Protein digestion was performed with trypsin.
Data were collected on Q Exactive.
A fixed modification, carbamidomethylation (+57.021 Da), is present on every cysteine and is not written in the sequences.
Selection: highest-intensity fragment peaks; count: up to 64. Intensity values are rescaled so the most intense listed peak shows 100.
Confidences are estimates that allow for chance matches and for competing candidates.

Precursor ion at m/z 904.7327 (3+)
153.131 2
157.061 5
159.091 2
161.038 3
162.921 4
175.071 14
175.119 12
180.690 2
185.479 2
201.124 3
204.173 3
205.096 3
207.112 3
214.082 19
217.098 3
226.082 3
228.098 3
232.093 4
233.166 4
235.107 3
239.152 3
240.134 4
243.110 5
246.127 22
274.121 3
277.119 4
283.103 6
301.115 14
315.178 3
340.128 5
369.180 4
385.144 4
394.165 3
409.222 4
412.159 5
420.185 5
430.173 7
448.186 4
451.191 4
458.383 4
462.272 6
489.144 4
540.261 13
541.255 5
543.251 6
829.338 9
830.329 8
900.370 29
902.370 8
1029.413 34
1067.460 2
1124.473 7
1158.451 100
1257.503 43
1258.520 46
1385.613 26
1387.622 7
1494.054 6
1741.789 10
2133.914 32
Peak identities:
mz,ion
175.119,y1
409.222,y3
540.261,y4
829.338,y6
900.370,y7
1029.413,y8
1158.451,y9
1257.503,y10
1385.613,y11
1741.789,y15
2133.914,y19
1067.460,y19++
175.071,b2
232.093,b3
157.061,b2-H2O
214.082,b3-H2O
301.115,b4-H2O
448.186,b5-H2O
205.096,int. FG
207.112,int. SF-CO
217.098,int. SF-H2O
235.107,int. SF
243.110,int. NQ
Best hit: SSGSFLGGMFGGNQKVEEACEMYAR
Reliability: firm
Modifications: only the fixed ones
Formula: C114H174N32O39S3
Matched intensity: 64%
Observed mass: 2711.176 Da